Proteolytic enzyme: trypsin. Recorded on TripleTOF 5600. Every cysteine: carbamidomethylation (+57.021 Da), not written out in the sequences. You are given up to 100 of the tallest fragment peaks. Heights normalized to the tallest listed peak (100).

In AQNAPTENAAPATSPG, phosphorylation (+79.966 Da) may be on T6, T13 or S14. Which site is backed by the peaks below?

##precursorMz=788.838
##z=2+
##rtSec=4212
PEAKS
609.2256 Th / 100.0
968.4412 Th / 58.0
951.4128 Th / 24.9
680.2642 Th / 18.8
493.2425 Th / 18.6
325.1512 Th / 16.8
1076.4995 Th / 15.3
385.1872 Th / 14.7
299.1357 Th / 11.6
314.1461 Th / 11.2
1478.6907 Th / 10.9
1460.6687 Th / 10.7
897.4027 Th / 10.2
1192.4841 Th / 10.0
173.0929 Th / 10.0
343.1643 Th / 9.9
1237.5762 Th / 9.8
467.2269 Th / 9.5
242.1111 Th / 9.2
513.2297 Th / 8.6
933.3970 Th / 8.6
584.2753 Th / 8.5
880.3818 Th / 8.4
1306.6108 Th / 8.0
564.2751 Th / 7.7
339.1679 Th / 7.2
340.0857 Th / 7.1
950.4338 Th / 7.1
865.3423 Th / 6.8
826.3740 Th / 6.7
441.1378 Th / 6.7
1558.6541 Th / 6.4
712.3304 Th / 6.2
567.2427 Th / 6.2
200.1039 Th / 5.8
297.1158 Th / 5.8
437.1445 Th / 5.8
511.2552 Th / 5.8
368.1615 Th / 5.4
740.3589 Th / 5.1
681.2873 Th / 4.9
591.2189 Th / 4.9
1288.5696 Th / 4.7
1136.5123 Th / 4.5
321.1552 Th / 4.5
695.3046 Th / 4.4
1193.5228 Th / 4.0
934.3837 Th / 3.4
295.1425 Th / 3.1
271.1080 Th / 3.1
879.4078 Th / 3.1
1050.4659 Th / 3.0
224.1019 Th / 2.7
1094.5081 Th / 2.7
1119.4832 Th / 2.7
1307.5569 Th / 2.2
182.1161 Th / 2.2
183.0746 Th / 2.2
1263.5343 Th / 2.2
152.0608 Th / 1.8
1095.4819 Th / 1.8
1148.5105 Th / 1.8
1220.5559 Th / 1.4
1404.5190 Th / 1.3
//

The modification lies on S14, hence AQNAPTENAAPATS[+79.9663]PG. The ions y3 at 340.0857 and b13 at 1237.5762 fit S14 and not T13. y6 at 609.2256, y7 at 680.2642 and b10 at 968.4412 can be explained by S14 but not by T6.

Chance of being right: 99%
Fragment annotation: 173.0929 y2, 183.0746 b2-NH3, 200.1039 b2, 242.1111 y3-H3PO4, 297.1158 b3-NH3, 314.1461 b3, 340.0857 y3, 343.1643 y4-H3PO4, 368.1615 b4-NH3, 385.1872 b4, 437.1445 PATS[+79.9663] internal, 441.1378 y4, 511.2552 y6-H3PO4, 513.2297 PTENA internal, 591.2189 y6-H2O, 609.2256 y6, 680.2642 y7, 695.3046 b7-NH3, 712.3304 b7, 826.3740 b8, 865.3423 y9, 879.4078 b9-H2O, 880.3818 b9-NH3, 897.4027 b9, 950.4338 b10-H2O, 951.4128 b10-NH3, 968.4412 b10, 1094.5081 y12-H3PO4, 1136.5123 b12, 1192.4841 y12, 1220.5559 b13-NH3, 1237.5762 b13, 1263.5343 y13, 1306.6108 b14-H3PO4